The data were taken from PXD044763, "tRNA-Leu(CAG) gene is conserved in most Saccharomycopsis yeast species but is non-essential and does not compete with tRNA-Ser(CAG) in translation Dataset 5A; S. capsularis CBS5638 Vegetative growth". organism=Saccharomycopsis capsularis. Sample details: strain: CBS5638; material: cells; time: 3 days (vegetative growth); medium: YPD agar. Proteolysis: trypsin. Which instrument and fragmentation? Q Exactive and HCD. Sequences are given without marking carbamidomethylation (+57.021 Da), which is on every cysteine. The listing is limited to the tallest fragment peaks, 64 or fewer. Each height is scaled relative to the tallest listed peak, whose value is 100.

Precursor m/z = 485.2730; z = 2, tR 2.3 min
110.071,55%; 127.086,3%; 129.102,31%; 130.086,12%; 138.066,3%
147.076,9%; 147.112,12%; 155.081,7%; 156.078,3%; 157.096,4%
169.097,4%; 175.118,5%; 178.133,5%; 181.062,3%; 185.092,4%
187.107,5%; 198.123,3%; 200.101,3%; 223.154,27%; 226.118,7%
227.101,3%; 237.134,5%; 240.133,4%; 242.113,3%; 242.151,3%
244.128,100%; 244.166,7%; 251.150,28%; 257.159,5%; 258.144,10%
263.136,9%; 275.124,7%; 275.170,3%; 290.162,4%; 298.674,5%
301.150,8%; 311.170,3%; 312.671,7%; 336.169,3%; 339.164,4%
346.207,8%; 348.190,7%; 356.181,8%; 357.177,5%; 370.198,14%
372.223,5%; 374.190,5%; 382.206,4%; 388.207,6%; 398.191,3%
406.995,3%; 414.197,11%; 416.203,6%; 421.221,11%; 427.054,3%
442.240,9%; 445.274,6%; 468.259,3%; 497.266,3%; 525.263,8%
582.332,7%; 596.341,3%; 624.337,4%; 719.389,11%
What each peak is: imm H at 110.071 | y1-H2O at 129.102 | y1-NH3 at 130.086 | y1 at 147.112 | int. AQ at 200.101 | a2 at 223.154 | int. HV at 237.134 | b2 at 251.150 | y2-H2O at 257.159 | y2-NH3 at 258.144 | b4²⁺ at 263.136 | int. HH at 275.124 | y2 at 275.170 | b5²⁺ at 312.671 | y3 at 346.207 | b6²⁺ at 348.190 | b3-H2O at 370.198 | int. HHV at 374.190 | b3 at 388.207 | y4 at 445.274 | b4 at 525.263 | y5 at 582.332 | a5 at 596.341 | b5 at 624.337 | y6 at 719.389
Candidate peptides:
  HLHHVAQK: near certain, 99%
Molecular formula: C43H68N16O10; Matched intensity: 51%; Bonds covered: 6 of 7; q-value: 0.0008; Protein: Phosphoacetylglucosamine mutase (DASC09_017460, A0AAV5QIB9); Measured neutral mass: 968.531 Da